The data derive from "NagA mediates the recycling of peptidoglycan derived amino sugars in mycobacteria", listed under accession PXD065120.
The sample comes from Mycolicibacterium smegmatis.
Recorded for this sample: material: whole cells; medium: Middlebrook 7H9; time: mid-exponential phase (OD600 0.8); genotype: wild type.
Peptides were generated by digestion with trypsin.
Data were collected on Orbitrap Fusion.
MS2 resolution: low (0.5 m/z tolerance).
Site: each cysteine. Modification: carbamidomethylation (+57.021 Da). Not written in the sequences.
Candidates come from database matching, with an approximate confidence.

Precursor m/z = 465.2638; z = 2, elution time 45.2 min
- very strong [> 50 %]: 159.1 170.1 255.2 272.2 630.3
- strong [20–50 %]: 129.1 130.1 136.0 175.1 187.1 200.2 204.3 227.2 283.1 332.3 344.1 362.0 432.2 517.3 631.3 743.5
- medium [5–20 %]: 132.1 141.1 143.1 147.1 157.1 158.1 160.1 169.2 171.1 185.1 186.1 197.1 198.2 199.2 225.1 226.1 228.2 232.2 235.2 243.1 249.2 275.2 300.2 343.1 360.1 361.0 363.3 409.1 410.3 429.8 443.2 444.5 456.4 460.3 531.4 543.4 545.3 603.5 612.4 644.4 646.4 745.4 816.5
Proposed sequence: WLLGQGAGK (0.99)
Modified residues: none
Formula: C43H68N12O11
Share of listed intensity explained: 33%
Bond coverage: 8 of 8
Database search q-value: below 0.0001
Protein: AMP-binding enzyme (MSMEG_3468, A0QXY3)
Observed mass: 928.513 Da
Order not fixed by the main ion series: none
Peak annotations:
m/z 147.1: y1
m/z 204.3: y2
m/z 275.2: y3
m/z 332.3: y4
m/z 460.3: y5
m/z 517.3: y6
m/z 630.3: y7
m/z 743.5: y8
m/z 300.2: b2
m/z 129.1: y1-H2O
m/z 186.1: y2-H2O
m/z 187.1: y2-NH3
m/z 443.2: y5-NH3
m/z 272.2: a2
m/z 456.4: precursor-H2O(2+)
m/z 631.3: y7 isotope